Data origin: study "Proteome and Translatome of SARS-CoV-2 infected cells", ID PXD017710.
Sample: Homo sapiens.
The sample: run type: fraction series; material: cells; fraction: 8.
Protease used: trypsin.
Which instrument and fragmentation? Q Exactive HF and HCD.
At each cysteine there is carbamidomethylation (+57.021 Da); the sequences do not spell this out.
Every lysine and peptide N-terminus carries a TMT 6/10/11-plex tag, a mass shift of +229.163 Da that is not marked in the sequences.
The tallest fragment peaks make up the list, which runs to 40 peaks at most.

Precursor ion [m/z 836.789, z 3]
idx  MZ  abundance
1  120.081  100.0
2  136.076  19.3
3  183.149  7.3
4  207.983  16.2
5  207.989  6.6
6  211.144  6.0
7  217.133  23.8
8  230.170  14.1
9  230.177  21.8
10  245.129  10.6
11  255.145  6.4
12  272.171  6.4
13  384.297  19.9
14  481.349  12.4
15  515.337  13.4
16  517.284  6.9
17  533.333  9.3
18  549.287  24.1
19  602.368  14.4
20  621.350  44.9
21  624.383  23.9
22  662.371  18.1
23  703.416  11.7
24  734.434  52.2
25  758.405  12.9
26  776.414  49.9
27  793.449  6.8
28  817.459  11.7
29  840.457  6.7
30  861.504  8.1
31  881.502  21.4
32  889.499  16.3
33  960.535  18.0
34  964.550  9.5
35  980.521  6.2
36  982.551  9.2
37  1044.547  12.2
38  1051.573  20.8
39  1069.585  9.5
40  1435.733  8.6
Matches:
  N[+0.9840]GFLNLALPFFGFSEPLAAPR, good, 95%
Mods: deamidation on N1
Molecular formula: C118[13C]4H179N26[15N]O30
Calculated mass: 2507.3416 Da
Backbone bonds with an ion: 10 of 20
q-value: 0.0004
Protein: Ubiquitin-like modifier-activating enzyme 1 (UBA1, P22314)
Neutral mass: 2507.345 Da
Assignments: 272.17 (y2), 624.38 (y6), 840.46 (y8), 1044.55 (y10), 1435.73 (y13), 549.29 (b3), 662.37 (b4), 776.41 (b5), 889.50 (b6), 960.54 (b7), 255.15 (y2-NH3), 758.41 (b5-H2O), 861.50 (a6), 183.15 (internal LP-CO), 211.14 (internal LP), 217.13 (internal PF-CO), 245.13 (internal PF), 120.08 (immonium F), 230.17 (whole tag)